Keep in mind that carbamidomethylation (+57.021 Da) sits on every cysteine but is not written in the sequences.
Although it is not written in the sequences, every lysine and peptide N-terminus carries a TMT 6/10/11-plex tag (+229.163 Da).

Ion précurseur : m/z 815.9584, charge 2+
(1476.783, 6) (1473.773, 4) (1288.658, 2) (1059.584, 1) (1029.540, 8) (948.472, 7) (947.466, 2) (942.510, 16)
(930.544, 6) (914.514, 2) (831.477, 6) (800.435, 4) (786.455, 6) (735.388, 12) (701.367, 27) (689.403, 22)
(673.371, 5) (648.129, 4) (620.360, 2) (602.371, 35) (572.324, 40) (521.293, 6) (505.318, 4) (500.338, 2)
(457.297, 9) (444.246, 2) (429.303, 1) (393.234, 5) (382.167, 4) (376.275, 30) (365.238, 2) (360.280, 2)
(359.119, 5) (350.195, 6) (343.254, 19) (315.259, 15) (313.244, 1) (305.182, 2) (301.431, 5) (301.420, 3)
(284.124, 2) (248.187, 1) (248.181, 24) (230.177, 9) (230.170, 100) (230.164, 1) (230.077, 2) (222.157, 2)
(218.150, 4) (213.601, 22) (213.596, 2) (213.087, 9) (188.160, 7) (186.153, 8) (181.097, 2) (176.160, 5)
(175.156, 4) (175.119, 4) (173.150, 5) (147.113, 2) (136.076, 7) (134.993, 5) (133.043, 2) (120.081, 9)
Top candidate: LNDELQSPEK
Match probability: 0.99
Close rivals: nothing close
Monoisotopic mass: 1629.8979 Da; Intensity explained: 62%; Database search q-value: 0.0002; Protein match: 480-kDa ankyrinG (Ank3, W6PPR4); Protein's organism: Mus musculus; Stretches of unproven order: L5-Q6
Peak assignments: int ND 230.08; cleaved tag 230.17; a1 315.26; b1 343.25; int NDE 359.12; y1 376.28; a2 429.30; b2 457.30; y2 505.32; y7-H2O 2+ 521.29; b3 572.32; y3 602.37; a4 673.37; y4 689.40; b4 701.37; y5-NH3 800.44; a6 914.51; y6 930.54; b6 942.51; b7 1029.54; y7 1059.58; y9 1288.66

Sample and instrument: The material is from Mus musculus. The sample: run type: fraction series; material: hippocampus; time: 12 months of age; extract: RIPA-insoluble fraction (8 M urea, 2% SDS); tmt mix: wild type and N40K transgenic; fraction: 33. Digestion: trypsin. The peptide ions were fragmented by HCD; the mass spectrometer was Q Exactive HF.